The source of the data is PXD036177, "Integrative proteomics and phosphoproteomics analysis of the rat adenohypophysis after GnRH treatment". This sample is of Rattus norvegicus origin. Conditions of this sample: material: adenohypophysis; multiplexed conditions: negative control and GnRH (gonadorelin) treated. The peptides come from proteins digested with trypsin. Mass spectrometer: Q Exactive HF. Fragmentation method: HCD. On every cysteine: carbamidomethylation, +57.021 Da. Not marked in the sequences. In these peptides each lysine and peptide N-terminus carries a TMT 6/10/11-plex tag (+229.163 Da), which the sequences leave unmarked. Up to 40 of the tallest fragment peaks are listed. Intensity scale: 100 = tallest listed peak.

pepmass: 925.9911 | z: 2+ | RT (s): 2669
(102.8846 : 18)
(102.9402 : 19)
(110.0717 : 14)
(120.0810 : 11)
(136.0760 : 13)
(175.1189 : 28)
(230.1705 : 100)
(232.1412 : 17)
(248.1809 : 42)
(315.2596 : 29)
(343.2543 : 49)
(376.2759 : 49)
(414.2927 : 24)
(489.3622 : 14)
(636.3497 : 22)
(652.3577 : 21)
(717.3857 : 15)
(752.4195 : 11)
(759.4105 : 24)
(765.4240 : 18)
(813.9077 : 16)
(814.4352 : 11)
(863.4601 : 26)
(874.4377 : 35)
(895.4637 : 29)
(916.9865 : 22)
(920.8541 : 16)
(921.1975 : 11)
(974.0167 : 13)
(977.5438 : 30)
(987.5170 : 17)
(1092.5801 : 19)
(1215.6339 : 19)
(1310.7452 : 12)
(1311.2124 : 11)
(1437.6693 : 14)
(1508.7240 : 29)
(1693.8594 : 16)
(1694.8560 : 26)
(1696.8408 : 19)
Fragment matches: 230.1705 (cleaved tag); 343.2543 (b1+); 874.4377 (b6+); 977.5438 (y8+); 315.2596 (a1+); 1508.7240 (y13+); 175.1189 (y1+); 759.4105 (b5+); 414.2927 (b2+); 636.3497 (y5+); 916.9865 (parent-H2O++); 1092.5801 (y9+); 1215.6339 (b9+); 987.5170 (b7+); 136.0760 (immonium Y)
Best candidate: IATEDDLVEIQGYR 0.99
PTMs: only the fixed ones
Monoisotopic mass: 1849.9624 Da
Bond coverage: 7 of 13
Taxon: Rattus norvegicus
Order taken from the database: T3-D5, V8-E9, I10-Y13